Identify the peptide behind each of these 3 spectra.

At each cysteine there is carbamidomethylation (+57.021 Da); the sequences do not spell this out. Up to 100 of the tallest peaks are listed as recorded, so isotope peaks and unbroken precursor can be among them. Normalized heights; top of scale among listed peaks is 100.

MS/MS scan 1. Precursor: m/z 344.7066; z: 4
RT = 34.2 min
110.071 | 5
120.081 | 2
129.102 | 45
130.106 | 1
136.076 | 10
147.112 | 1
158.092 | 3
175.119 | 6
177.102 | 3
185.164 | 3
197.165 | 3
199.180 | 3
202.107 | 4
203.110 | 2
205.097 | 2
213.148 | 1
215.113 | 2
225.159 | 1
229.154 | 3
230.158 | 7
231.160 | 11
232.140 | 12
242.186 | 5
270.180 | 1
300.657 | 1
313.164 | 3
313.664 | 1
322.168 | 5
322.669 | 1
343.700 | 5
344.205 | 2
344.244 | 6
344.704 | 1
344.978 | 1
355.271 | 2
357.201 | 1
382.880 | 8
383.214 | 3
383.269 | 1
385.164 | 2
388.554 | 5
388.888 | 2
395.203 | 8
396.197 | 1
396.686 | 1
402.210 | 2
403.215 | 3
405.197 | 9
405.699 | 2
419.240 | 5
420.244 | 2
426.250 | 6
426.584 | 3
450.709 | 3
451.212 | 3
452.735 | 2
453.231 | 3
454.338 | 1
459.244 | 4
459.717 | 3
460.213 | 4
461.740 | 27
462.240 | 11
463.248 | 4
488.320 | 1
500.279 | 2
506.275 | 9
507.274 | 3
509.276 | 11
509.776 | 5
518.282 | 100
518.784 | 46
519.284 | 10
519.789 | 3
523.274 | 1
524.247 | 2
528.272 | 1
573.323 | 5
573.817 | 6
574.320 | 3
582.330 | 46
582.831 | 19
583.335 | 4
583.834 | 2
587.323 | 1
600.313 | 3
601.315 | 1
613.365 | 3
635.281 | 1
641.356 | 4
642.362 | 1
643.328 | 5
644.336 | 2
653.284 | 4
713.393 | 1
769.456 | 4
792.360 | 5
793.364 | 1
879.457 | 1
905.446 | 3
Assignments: 175.119 is y1 +R, 232.140 is y2 +G, 395.203 is y3 +Y, 524.247 is y4 +E, 653.284 is y5 +E, 405.197 is y6(2+) +R, 461.740 is y7(2+) +I, 518.282 is y8(2+) +I, 582.330 is y9(2+) +K, 388.554 is y9(3+), 426.250 is y10(3+) +L, 454.338 is b4, 158.092 is y1-17, 215.113 is y2-17, 635.281 is y5-18, 792.360 is y6-17, 396.686 is y6-17(2+), 905.446 is y7-17, 452.735 is y7-18(2+), 453.231 is y7-17(2+), 509.276 is y8-18(2+), 573.323 is y9-18(2+), 573.817 is y9-17(2+), 185.164 is a2, 344.704 is precursor(4+), 242.186 is int LK, 355.271 is int LKI, 136.076 is Y immonium, 388.888 is y9(3+) iso1, 405.699 is y6(2+) iso1, 426.584 is y10(3+) iso1, 462.240 is y7(2+) iso1, 509.776 is y8-18(2+) iso1, 518.784 is y8(2+) iso1, 519.284 is y8(2+) iso2, 519.789 is y8(2+) iso3, 574.320 is y9-17(2+) iso1, 582.831 is y9(2+) iso1, 583.335 is y9(2+) iso2, 583.834 is y9(2+) iso3, 793.364 is y6-17 iso1
Peptide candidates: {"VLKIIREEYGR": 0.99}
Precursor mass error: -0.8 ppm; Bond coverage: 10 of 10; Precursor neutral mass: 1374.797 Da; Residues the ladder does not order: none

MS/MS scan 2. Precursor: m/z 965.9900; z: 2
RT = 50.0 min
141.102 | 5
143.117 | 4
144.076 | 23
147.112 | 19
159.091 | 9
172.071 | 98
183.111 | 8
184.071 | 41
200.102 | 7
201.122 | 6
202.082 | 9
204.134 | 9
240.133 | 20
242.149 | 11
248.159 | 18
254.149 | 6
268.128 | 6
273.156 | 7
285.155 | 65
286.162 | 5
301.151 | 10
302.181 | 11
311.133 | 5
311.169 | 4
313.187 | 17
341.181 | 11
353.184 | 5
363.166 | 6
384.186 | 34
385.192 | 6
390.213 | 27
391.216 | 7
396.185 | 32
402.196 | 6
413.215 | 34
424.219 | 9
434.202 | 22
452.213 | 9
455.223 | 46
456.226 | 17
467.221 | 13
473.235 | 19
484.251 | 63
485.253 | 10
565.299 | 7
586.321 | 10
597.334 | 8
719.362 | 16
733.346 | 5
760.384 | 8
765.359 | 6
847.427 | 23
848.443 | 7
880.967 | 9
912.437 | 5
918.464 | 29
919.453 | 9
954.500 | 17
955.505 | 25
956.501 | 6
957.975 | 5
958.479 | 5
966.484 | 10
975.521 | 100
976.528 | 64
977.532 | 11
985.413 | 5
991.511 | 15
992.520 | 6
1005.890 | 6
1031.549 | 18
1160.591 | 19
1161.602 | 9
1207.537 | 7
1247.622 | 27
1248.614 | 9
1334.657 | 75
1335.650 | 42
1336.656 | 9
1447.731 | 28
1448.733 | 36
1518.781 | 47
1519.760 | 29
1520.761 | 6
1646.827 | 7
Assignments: 147.112 is y1 +K, 248.159 is y2 +T, 719.362 is y6, 847.427 is y7 +Q, 918.464 is y8 +A, 1031.549 is y9 +L, 1160.591 is y10 +E, 1247.622 is y11 +S, 1334.657 is y12 +S, 1447.731 is y13 +L, 1518.781 is y14 +A, 1646.827 is y15 +Q, 172.071 is b1 +[Carbamyl]-Q, 285.155 is b2 +L, 413.215 is b3 +Q, 484.251 is b4 +A, 597.334 is b5 +L, 268.128 is b2-17, 396.185 is b3-17, 467.221 is b4-17, 144.076 is a1, 183.111 is int LS-18, 200.102 is int QA, 201.122 is int LS, 242.149 is int LQ, 313.187 is int LQA, 485.253 is b4 iso1, 1161.602 is y10 iso1, 1335.650 is y12 iso1, 1336.656 is y12 iso2, 1448.733 is y13 iso1
Peptide candidates: {"[Carbamyl]-QLQALSSELAQARDETK": 0.90}
Precursor mass error: -5.2 ppm; Bond coverage: 13 of 16; Precursor neutral mass: 1929.965 Da; Residues the ladder does not order: A12-E15

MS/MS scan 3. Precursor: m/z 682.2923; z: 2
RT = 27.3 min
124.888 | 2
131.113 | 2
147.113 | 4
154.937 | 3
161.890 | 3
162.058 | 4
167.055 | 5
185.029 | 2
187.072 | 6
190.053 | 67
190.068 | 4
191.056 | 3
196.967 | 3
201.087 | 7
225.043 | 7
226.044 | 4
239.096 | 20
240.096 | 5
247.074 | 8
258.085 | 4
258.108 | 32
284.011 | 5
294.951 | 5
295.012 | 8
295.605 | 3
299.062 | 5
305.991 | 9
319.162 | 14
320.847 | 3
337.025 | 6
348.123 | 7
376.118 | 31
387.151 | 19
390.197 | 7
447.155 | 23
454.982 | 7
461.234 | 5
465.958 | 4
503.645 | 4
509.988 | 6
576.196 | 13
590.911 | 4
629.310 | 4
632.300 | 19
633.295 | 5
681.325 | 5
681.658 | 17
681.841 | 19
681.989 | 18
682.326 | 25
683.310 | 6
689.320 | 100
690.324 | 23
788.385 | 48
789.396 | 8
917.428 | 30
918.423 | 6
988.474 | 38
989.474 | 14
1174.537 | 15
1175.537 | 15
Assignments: 147.113 is y1 +K, 319.162 is y3 +GD, 390.197 is y4 +A, 461.234 is y5 +A, 632.300 is y8 +GGG, 689.320 is y9 +G, 788.385 is y10 +V, 917.428 is y11 +E, 988.474 is y12 +A, 1174.537 is y14 +GE, 190.053 is b1 +[Acetyl]-M[Oxidation], 247.074 is b2 +G, 376.118 is b3 +E, 447.155 is b4 +A, 576.196 is b5 +E, 162.058 is a1, 348.123 is a3, 187.072 is int GE, 201.087 is int EA, 240.096 is int GEA-18, 258.108 is int GEA, 387.151 is int GEAE, 191.056 is b1 iso1, 690.324 is y9 iso1, 789.396 is y10 iso1, 989.474 is y12 iso1, 1175.537 is y14 iso1
Peptide candidates: {"[Acetyl]-M[Oxidation]GEAEVGGGGAAGDK": 0.99}
Precursor mass error: -1.5 ppm; Bond coverage: 11 of 14; Precursor neutral mass: 1362.570 Da; Residues the ladder does not order: G13-D14

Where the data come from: This one is from Homo sapiens. The peptides come from proteins digested with trypsin. The fragmentation method was HCD.